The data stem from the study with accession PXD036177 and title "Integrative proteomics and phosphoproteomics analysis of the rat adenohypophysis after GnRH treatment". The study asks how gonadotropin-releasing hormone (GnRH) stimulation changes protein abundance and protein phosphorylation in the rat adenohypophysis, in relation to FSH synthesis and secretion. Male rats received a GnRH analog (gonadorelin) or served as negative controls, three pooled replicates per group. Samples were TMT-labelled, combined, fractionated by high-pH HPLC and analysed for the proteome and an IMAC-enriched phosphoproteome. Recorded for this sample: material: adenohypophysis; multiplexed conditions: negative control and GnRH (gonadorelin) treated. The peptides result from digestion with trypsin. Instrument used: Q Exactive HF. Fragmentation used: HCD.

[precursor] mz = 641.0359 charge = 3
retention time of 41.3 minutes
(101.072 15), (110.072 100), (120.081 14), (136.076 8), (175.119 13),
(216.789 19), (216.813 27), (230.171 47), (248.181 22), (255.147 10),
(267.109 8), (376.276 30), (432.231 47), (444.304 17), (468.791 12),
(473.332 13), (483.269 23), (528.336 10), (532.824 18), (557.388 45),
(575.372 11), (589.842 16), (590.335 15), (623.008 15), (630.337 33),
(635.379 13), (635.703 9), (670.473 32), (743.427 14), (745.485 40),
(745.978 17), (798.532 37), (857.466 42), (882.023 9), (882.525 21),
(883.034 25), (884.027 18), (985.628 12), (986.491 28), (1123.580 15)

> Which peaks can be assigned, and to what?
m/z 175.119: y1 +R
m/z 483.269: y4 +PNP
m/z 630.337: y5 +F
m/z 743.427: y6 +I
m/z 857.466: y7 +N
m/z 444.304: b2 +(tmt)-TI
m/z 557.388: b3 +I
m/z 670.473: b4 +I
m/z 798.532: b5 +Q
m/z 532.824: b7²⁺ +HE
m/z 589.842: b8²⁺ +N
m/z 255.147: y2-NH3
m/z 267.109: internal HE
m/z 101.072: imm(Q)
m/z 110.072: imm(H)
m/z 120.081: imm(F)
m/z 230.171: whole tag

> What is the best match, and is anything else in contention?
- (tmt)-TIIIQHENIFPNPR [99%]